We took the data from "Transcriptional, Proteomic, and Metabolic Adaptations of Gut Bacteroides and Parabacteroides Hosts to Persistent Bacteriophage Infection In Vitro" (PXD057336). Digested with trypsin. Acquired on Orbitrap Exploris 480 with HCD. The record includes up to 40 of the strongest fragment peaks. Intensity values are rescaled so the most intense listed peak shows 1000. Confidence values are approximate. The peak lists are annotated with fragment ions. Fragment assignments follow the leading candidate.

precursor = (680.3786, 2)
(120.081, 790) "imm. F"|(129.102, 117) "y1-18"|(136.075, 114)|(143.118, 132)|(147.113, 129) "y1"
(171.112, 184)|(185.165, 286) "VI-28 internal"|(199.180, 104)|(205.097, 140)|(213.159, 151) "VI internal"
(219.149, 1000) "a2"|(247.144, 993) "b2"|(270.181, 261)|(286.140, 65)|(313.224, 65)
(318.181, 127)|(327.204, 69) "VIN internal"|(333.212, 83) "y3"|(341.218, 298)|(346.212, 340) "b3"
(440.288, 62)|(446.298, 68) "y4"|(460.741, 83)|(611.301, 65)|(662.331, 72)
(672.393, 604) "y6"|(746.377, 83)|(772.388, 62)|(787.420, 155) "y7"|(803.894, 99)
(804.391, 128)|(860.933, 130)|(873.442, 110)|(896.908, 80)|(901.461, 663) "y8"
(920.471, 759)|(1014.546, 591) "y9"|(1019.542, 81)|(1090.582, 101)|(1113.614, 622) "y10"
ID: FVVINDPELSVK
Probability correct: 0.99
Chemical formula: C63H102N14O19
Theoretical neutral mass: 1358.7446 Da
Precursor error: -1.4 ppm
Backbone bonds with an ion: 8 of 11
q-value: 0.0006
Probably mixed in: GIVAVPEVGEVYK/2 at m/z 680.38, with 171.112 b2; 270.181 b3; 341.218 b4; 440.288 b5; 920.471 y8; 1019.542 y9; 1090.582 y10